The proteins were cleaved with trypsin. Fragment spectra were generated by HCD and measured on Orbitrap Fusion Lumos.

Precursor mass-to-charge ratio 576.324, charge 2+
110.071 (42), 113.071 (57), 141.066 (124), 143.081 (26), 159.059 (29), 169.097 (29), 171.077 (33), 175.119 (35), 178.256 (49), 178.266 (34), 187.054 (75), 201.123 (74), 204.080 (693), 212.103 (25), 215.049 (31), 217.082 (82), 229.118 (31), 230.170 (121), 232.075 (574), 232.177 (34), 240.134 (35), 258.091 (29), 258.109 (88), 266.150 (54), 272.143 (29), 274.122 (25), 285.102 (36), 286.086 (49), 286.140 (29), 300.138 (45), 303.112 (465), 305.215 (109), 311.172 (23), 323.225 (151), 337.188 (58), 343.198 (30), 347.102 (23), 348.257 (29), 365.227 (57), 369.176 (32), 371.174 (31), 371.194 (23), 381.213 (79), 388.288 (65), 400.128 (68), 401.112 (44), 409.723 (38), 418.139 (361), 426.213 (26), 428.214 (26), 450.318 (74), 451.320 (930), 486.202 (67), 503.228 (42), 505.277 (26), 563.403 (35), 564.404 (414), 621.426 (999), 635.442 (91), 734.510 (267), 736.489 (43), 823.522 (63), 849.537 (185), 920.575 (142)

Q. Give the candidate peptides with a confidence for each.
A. C(+57.02)AADLGLK(+304.21), 0.99

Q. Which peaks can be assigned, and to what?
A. y1 451.320, y2 564.404, y3 621.426, y4 734.510, y5 849.537, y6 920.575, b2 232.075, b3 303.112, b4 418.139, b3-18 285.102, b4-18 400.128, a2 204.080, AA internal 143.081, DL-28 internal 201.123, DL internal 229.118, AAD internal 258.109, DLG internal 286.140, AADL internal 371.194, intact tag 305.215

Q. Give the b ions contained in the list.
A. b2, b3 and b4.

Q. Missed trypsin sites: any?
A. It has none.

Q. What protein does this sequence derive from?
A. Adenosine 5'-monophosphoramidase HINT1 (Hint1, P70349), residues 84 to 91.

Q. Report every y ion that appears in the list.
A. y1, y2, y3, y4, y5 and y6.